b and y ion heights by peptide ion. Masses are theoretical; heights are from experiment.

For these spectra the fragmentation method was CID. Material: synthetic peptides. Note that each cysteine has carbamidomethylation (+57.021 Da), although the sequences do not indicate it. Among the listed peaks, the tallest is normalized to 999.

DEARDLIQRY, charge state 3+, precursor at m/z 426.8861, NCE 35
  182.081   150 [y1]
  233.624   60 [y3 2+]
  245.077   210 [b2]
  290.166   140 [y4 2+]
  294.125   30 [b5 2+]
  316.114   20 [b3]
  338.182   50 [y2]
  346.708   20 [y5 2+]
  350.667   180 [b6 2+]
  404.222   20 [y6 2+]
  407.209   330 [b7 2+]
  466.241   939 [y3]
  471.238   20 [b8 2+]
  472.215   20 [b4]
  482.272   70 [y7 2+]
  517.791   999 [y8 2+]
  549.289   90 [b9 2+]
  579.325   190 [y4]
  582.312   10 [y9 2+]
  587.242   50 [b5]
  700.326   300 [b6]
  813.410   20 [b7]

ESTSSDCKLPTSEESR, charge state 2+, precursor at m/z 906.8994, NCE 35
  262.151   20 [y2]
  391.194   20 [y3]
  520.236   10 [y4]
  553.245   10 [b10 2+]
  603.793   80 [y10 2+]
  607.268   60 [y5]
  704.822   20 [y12 2+]
  708.316   30 [y6]
  748.338   50 [y13 2+]
  767.251   20 [b7]
  798.862   70 [y14 2+]
  805.369   999 [y7]
  842.378   100 [y15 2+]
  895.346   30 [b8]
  918.453   230 [y8]
  1008.430   270 [b9]
  1046.548   60 [y9]
  1206.578   250 [y10]
  1321.605   30 [y11]
  1408.637   20 [y12]
  1422.605   20 [b13]
  1495.669   10 [y13]
  1551.648   40 [b14]

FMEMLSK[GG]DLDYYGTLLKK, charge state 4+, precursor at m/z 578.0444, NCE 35
  251.192   240 [y4 2+]
  279.116   110 [b2]
  330.226   30 [y6 2+]
  388.292   30 [y3]
  408.159   70 [b3]
  411.758   30 [y7 2+]
  443.575   20 [y11 3+]
  491.230   20 [b7 2+]
  493.289   120 [y8 2+]
  501.376   30 [y4]
  524.287   150 [y12 3+]
  539.199   50 [b4]
  548.744   70 [b8 2+]
  550.803   110 [y9 2+]
  553.298   460 [y13 3+]
  590.993   100 [y14 3+]
  602.424   30 [y5]
  605.286   10 [b9 2+]
  607.345   110 [y10 2+]
  634.673   240 [y15 3+]
  652.283   80 [b5]
  659.445   150 [y6]
  662.799   30 [b10 2+]
  664.858   280 [y11 2+]
  677.687   999 [y16 3+]
  721.688   819 [b17 3+]
  739.315   20 [b6]
  744.331   30 [b11 2+]
  785.927   100 [y12 2+]
  822.508   90 [y7]
  825.863   40 [b12 2+]
  829.443   260 [y13 2+]
  885.985   90 [y14 2+]
  951.506   40 [y15 2+]
  985.572   10 [y8]
  1016.027   10 [y16 2+]

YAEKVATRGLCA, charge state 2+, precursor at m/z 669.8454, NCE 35
  235.108   90 [b2]
  250.086   70 [y2]
  339.174   30 [y6 2+]
  364.150   110 [b3]
  420.191   10 [y4]
  460.253   20 [b8 2+]
  488.274   130 [y9 2+]
  488.764   40 [b9 2+]
  492.245   120 [b4]
  545.306   90 [b10 2+]
  552.795   190 [y10 2+]
  576.292   80 [y5]
  588.314   110 [y11 2+]
  591.314   290 [b5]
  625.322   160 [b11 2+]
  662.351   40 [b6]
  677.340   200 [y6]
  748.377   999 [y7]
  763.398   30 [b7]
  847.445   809 [y8]
  919.500   80 [b8]
  975.540   150 [y9]
  976.521   80 [b9]
  1089.605   170 [b10]
  1104.583   50 [y10]

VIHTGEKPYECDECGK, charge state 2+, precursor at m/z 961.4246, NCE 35
  350.219   110 [b3]
  364.165   110 [y3]
  451.266   80 [b4]
  493.208   180 [y4]
  508.288   40 [b5]
  513.274   10 [b9 2+]
  608.234   60 [y5]
  637.330   220 [b6]
  715.324   40 [b12 2+]
  765.425   310 [b7]
  768.265   210 [y6]
  779.846   240 [b13 2+]
  786.819   70 [y13 2+]
  855.348   749 [y14 2+]
  859.861   120 [b14 2+]
  862.478   40 [b8]
  888.372   140 [b15 2+]
  897.308   210 [y7]
  911.890   110 [y15 2+]
  1025.542   50 [b9]
  1060.371   50 [y8]
  1154.584   150 [b10]
  1157.424   999 [y9]
  1285.519   230 [y10]
  1314.615   50 [b11]
  1414.561   40 [y11]
  1429.642   180 [b12]
  1471.583   230 [y12]
  1558.684   130 [b13]
  1572.630   250 [y13]
  1709.689   20 [y14]
  1718.715   20 [b14]

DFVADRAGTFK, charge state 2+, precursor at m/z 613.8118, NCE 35
  263.103   300 [b2]
  294.181   70 [y2]
  340.198   50 [y6 2+]
  362.171   140 [b3]
  388.190   10 [b7 2+]
  395.229   40 [y3]
  397.711   30 [y7 2+]
  416.701   20 [b8 2+]
  433.208   190 [b4]
  452.250   70 [y4]
  467.225   40 [b9 2+]
  482.764   400 [y9 2+]
  523.287   110 [y5]
  540.759   50 [b10 2+]
  548.235   90 [b5]
  556.298   999 [y10 2+]
  679.389   390 [y6]
  704.336   90 [b6]
  775.373   100 [b7]
  794.416   250 [y7]
  832.395   90 [b8]
  865.453   649 [y8]
  933.442   200 [b9]
  964.521   250 [y9]
  1080.511   320 [b10]

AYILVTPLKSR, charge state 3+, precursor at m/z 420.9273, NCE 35
  235.108   170 [b2]
  348.192   80 [b3]
  351.219   30 [y6 2+]
  400.753   100 [y7 2+]
  457.295   420 [y8 2+]
  461.276   30 [b4]
  513.837   999 [y9 2+]
  595.369   10 [y10 2+]

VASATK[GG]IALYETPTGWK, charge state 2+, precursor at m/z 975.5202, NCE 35
  333.192   30 [y2]
  390.214   60 [y3]
  428.748   20 [b8 2+]
  430.230   20 [b5]
  485.290   10 [b9 2+]
  491.261   30 [y4]
  566.822   10 [b10 2+]
  588.314   460 [y5]
  631.343   10 [b11 2+]
  639.840   20 [y11 2+]
  672.367   230 [b6]
  689.362   460 [y6]
  730.393   10 [b13 2+]
  760.909   50 [y12 2+]
  785.452   420 [b7]
  809.428   10 [b15 2+]
  811.433   180 [y13 2+]
  818.404   500 [y7]
  846.951   70 [y14 2+]
  856.489   290 [b8]
  890.467   130 [y15 2+]
  902.467   20 [b16 2+]
  925.986   70 [y16 2+]
  981.468   290 [y8]
  1094.552   549 [y9]
  1132.636   280 [b10]
  1165.589   999 [y10]
  1261.679   220 [b11]
  1278.673   490 [y11]
  1362.726   220 [b12]
  1520.811   90 [y12]
  1560.827   30 [b14]
  1617.848   20 [b15]
  1621.858   40 [y13]
  1803.928   30 [b16]

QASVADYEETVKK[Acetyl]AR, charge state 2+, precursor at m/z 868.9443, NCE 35
  246.156   20 [y2]
  287.135   60 [b3]
  386.203   30 [b4]
  416.262   470 [y3]
  437.261   10 [y7 2+]
  457.241   60 [b5]
  501.783   40 [y8 2+]
  544.357   589 [y4]
  572.267   270 [b6]
  583.314   829 [y9 2+]
  640.828   230 [y10 2+]
  643.425   310 [y5]
  661.317   30 [b12 2+]
  676.346   150 [y11 2+]
  725.880   310 [y12 2+]
  735.331   20 [b7]
  744.473   450 [y6]
  746.370   50 [b13 2+]
  769.396   829 [y13 2+]
  781.888   40 [b14 2+]
  804.915   130 [y14 2+]
  864.373   20 [b8]
  873.515   210 [y7]
  993.416   70 [b9]
  1002.558   500 [y8]
  1094.464   30 [b10]
  1165.621   999 [y9]
  1193.532   50 [b11]
  1280.648   500 [y10]
  1321.627   70 [b12]
  1351.685   679 [y11]
  1450.754   80 [y12]
  1491.733   40 [b13]
  1537.786   90 [y13]
  1562.770   60 [b14]
  1608.823   10 [y14]

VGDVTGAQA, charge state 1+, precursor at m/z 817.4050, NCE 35
  272.124   30 [b3]
  346.172   20 [y4]
  447.220   250 [y5]
  472.240   100 [b5]
  529.262   60 [b6]
  546.288   50 [y6]
  600.299   619 [b7]
  661.315   30 [y7]
  718.337   10 [y8]
  728.357   999 [b8]

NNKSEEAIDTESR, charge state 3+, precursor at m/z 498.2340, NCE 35
  175.119   40 [y1]
  229.093   30 [b2]
  246.624   50 [y4 2+]
  262.151   160 [y2]
  287.135   20 [b5 2+]
  304.138   80 [y5 2+]
  351.656   310 [b6 2+]
  357.188   140 [b3]
  360.680   200 [y6 2+]
  387.175   260 [b7 2+]
  391.194   160 [y3]
  396.198   60 [y7 2+]
  444.220   739 [b4]
  460.720   280 [y8 2+]
  492.241   270 [y4]
  525.241   40 [y9 2+]
  551.754   230 [b10 2+]
  568.757   120 [y10 2+]
  573.263   60 [b5]
  607.268   999 [y5]
  616.276   130 [b11 2+]
  659.792   50 [b12 2+]
  689.826   140 [y12 2+]
  702.305   170 [b6]
  720.352   100 [y6]
  773.342   500 [b7]
  791.389   20 [y7]
  886.427   80 [b8]
  1001.453   20 [b9]

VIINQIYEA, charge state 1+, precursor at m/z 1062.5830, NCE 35
  326.244   10 [b3]
  440.287   20 [b4]
  568.345   280 [b5]
  623.304   40 [y5]
  681.429   609 [b6]
  737.346   100 [y6]
  844.493   470 [b7]
  850.430   90 [y7]
  973.535   999 [b8]